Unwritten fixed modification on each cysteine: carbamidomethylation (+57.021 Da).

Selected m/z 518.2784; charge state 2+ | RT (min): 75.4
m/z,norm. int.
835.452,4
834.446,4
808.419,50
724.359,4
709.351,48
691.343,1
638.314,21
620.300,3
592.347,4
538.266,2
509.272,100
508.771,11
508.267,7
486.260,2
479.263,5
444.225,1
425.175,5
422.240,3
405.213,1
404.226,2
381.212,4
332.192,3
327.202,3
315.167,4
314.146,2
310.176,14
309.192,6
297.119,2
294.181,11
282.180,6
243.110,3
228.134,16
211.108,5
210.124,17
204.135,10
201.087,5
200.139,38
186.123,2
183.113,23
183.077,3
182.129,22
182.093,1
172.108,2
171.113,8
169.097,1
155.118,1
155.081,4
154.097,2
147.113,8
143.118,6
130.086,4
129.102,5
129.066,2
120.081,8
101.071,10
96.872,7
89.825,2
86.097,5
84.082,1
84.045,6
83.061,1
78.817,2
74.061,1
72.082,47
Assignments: 72.082 V immonium | 84.045 E-H2O immonium | 84.082 K-NH3 immonium | 101.071 a1 | 120.081 F immonium | 129.102 y1-H2O | 130.086 y1-NH3 | 143.118 internal VA-CO | 147.113 y1 | 171.113 internal VA | 183.077 internal AE-H2O | 200.139 a2 | 201.087 internal AE | 210.124 b2-H2O | 211.108 b2-NH3 | 228.134 b2 | 294.181 y2 | 309.192 b3-H2O | 310.176 b3-NH3 | 327.202 b3 | 381.212 b4-NH3 | 404.226 y3-H2O | 405.213 y3-NH3 | 422.240 y3 | 509.272 y4 | 620.300 y5-H2O | 638.314 y5 | 691.343 y6-H2O | 709.351 y6 | 724.359 b7-H2O | 808.419 y7
Call: QVVAESQFK (0.99)
Elemental formula: C46H74N12O15
Theoretical neutral mass: 1034.5397 Da
Matched intensity: 75%
Precursor neutral mass: 1034.542 Da
Stretches of unproven order: Q1-V2

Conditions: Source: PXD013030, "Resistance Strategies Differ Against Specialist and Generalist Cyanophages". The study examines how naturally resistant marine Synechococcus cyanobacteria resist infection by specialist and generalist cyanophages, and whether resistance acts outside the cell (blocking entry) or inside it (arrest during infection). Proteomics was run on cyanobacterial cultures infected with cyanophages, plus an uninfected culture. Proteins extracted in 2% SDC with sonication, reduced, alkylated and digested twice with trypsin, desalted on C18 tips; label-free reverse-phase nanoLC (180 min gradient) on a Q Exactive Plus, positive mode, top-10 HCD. Conditions of this sample: organism: Synechococcus; treatment: cyanophage infection. Protein cleavage by trypsin. Fragmented using HCD.